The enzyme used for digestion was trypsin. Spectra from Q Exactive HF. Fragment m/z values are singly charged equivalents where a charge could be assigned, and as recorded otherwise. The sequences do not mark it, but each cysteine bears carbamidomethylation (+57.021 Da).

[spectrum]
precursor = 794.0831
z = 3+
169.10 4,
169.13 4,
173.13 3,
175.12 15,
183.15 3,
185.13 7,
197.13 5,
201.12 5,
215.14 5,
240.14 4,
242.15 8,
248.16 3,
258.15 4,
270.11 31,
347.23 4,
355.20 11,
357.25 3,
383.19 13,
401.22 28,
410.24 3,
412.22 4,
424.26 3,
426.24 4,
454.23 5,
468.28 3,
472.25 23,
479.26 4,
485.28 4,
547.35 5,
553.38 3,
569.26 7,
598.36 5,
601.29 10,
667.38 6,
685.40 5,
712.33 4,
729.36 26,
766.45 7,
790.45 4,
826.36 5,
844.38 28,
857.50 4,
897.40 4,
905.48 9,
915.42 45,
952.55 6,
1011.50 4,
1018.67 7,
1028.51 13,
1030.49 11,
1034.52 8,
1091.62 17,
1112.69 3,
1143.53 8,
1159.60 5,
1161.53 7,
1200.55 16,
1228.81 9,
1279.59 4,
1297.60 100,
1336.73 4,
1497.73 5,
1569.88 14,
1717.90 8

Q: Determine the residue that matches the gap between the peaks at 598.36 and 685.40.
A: A residue mass of 87.03, that of serine (S), matches the observed gap of 87.04.

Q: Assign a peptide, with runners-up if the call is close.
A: AIGLSGVSVVSLPGDIADQEAPER
Estimated probability: 99%

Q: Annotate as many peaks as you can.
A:
- 169.10: internal-AP
- 173.13: internal-LS-CO
- 175.12: y1
- 185.13: b2
- 201.12: internal-LS
- 240.14: internal-GLS-H2O
- 242.15: b3
- 258.15: internal-GLS
- 270.11: internal-PGD
- 355.20: internal-SLPG
- 401.22: y3
- 424.26: b5-H2O
- 472.25: y4
- 569.26: internal-PGDIAD
- 598.36: b7
- 601.29: y5
- 667.38: b8-H2O
- 685.40: b8
- 712.33: y6-NH3
- 729.36: y6
- 766.45: b9-H2O
- 844.38: y7
- 897.40: y8-H2O
- 915.42: y8
- 952.55: b11-H2O
- 1028.51: y9
- 1143.53: y10
- 1200.55: y11
- 1279.59: y12-H2O
- 1297.60: y12
- 1497.73: y14

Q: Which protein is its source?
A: Pyruvate dehydrogenase (Ubiquinone) (poxB, A0ABY3YVT6), residues 149 to 172.

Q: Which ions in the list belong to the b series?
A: b2, b3, b7 and b8.

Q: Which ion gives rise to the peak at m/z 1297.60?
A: Peak at m/z 1297.60, assigned y12: the last 12 residues (PGDIADQEAPER), charge 1+.

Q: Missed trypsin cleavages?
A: Zero.